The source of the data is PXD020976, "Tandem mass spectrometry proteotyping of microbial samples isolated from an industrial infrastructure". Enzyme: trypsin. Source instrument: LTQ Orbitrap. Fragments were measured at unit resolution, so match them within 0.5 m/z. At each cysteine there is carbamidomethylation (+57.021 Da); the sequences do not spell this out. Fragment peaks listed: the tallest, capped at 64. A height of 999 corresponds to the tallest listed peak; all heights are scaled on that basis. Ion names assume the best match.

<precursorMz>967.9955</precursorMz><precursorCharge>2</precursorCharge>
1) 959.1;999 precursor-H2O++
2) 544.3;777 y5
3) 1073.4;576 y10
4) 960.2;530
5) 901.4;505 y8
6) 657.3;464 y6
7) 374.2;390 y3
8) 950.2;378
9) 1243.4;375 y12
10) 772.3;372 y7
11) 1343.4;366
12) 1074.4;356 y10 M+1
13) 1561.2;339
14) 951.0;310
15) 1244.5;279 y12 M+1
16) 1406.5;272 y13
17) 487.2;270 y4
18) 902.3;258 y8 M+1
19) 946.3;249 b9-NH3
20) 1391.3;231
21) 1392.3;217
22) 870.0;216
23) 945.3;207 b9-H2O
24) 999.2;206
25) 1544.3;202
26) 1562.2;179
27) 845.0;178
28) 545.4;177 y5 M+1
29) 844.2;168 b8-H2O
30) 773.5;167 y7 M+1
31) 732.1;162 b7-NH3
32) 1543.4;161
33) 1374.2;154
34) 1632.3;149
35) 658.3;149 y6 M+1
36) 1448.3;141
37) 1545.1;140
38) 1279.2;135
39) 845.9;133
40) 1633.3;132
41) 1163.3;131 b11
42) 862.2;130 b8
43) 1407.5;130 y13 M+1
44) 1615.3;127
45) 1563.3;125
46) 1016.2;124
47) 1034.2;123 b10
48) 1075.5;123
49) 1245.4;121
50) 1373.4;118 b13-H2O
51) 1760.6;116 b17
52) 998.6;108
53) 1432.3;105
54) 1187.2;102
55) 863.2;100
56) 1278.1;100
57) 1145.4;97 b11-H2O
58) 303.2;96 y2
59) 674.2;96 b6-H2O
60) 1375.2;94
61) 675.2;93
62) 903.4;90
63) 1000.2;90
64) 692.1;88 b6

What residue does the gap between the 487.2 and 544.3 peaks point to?
Gap of 57.1 observed, consistent with residue mass 57.0 for glycine (G).

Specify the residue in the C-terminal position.
R, that is, arginine.

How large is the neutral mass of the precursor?
Subtract 1.00728 from the m/z and multiply the result by 2: 1933.976 Da.

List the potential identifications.
- QTVAEYGLTAEDLGLAQR (very high)

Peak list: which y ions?
y2, y3, y4, y5, y6, y7, y8, y10, y12 and y13.